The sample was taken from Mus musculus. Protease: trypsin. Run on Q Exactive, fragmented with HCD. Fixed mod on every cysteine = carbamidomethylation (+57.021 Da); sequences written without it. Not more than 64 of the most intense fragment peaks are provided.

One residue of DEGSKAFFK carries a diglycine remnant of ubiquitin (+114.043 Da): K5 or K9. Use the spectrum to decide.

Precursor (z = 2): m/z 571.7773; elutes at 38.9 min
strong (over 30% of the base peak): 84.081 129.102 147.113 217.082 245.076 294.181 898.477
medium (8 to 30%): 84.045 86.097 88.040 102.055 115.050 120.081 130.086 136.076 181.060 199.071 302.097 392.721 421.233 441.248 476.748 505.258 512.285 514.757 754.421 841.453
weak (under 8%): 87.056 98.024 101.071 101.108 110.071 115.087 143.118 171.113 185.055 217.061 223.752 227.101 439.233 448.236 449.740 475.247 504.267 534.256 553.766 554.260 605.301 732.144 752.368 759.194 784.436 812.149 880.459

The evidence from y1+ at 147.113, y2+ at 294.181 and y3+ at 441.248 fits K5 and not K9. The modified residue is K5: DEGSK[GG]AFFK.

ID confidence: almost certain
Identified fragments:
147.113: y1+
294.181: y2+
441.248: y3+
512.285: y4+
754.421: y5+
841.453: y6+
421.233: y6++
898.477: y7+
449.740: y7++
245.076: b2+
302.097: b3+
129.102: y1-H2O+
130.086: y1-NH3+
880.459: y7-H2O+
505.258: y8-H2O++
88.040: a1+
217.082: a2+
84.045: E-H2O immonium
84.081: K-NH3 immonium
101.108: K immonium
102.055: E immonium
120.081: F immonium